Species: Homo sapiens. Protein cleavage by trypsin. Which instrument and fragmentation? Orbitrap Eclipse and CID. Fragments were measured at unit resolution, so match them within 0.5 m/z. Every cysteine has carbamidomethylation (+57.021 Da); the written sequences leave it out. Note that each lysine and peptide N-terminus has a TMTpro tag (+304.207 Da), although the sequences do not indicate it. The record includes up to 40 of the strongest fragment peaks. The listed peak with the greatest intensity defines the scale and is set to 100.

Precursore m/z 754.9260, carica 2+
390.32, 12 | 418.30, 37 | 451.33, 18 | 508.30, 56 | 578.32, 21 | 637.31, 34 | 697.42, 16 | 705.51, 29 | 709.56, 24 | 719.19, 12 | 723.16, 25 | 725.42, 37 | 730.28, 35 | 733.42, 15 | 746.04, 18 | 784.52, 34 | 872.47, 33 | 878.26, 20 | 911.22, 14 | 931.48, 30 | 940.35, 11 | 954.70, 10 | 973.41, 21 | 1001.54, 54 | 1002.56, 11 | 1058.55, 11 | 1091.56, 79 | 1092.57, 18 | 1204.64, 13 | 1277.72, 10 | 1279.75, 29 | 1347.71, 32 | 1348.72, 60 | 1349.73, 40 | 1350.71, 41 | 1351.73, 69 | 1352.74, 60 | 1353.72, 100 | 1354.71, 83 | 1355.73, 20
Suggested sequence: LCFFEGK
Conf.: 99%
Molecular formula: C58[13C]14H111N11[15N]4O17S | Intensity explained: 40% | Cleavages seen: 6 of 6 | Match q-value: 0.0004 | Source protein: Isoform 3 of Microtubule-associated protein 4 (MAP4, P27816-3) | Species: Homo sapiens | Neutral mass: 1507.837 Da | Stretches of unproven order: none
Peaks accounted for: 1091.56 -> y6, 508.30 -> y2, 1001.54 -> b5, 418.30 -> b1, 725.42 -> b3, 784.52 -> y4, 637.31 -> y3, 872.47 -> b4, 931.48 -> y5, 578.32 -> b2, 1092.57 -> y6+i, 451.33 -> y1, 746.04 -> precursor-H2O^2, 697.42 -> a3, 390.32 -> a1, 1058.55 -> b6, 1002.56 -> b5+i